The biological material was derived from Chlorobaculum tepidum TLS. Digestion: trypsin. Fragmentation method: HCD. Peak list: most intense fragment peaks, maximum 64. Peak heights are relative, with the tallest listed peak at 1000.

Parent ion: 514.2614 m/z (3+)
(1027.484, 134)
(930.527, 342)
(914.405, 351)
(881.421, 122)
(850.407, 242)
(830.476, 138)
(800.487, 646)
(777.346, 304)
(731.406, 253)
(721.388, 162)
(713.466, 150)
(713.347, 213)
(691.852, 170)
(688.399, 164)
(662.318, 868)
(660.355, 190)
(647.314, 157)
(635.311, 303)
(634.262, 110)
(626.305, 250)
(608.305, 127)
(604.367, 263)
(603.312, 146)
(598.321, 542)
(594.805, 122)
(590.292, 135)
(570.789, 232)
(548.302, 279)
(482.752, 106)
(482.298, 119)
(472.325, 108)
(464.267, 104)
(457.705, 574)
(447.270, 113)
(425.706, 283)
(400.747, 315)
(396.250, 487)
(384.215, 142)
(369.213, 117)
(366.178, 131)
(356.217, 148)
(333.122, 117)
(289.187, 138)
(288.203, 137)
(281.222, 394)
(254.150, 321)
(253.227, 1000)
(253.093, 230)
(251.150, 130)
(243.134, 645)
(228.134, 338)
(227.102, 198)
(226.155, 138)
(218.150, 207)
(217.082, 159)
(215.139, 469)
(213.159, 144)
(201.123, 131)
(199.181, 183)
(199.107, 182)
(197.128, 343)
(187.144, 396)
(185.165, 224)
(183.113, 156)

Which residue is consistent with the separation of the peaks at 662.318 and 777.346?
Between the peaks lies a gap of 115.028, matching aspartate (D), for which the residue mass is 115.027.

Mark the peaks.
218.150 → y2 +AK
289.187 → y3 +A
662.318 → y6 +PM[Oxidation]E
777.346 → y7 +D
914.405 → y8 +H
457.705 → y8^2
1027.484 → y9 +L
570.789 → y10^2 +I
635.311 → y11^2 +E
691.852 → y12^2 +I
201.123 → y2-NH3
598.321 → y6-CH4SO
713.347 → y7-CH4SO
850.407 → y8-CH4SO
425.706 → y8-CH4SO^2
603.312 → y11-CH4SO^2
626.305 → y11-H2O^2
254.150 → b3-H2O
356.217 → IEI internal
366.178 → LHD internal

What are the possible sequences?
GTIEILHDPM[Oxidation]EAAK
Match confidence: 99%
Alternative assignments: none in contention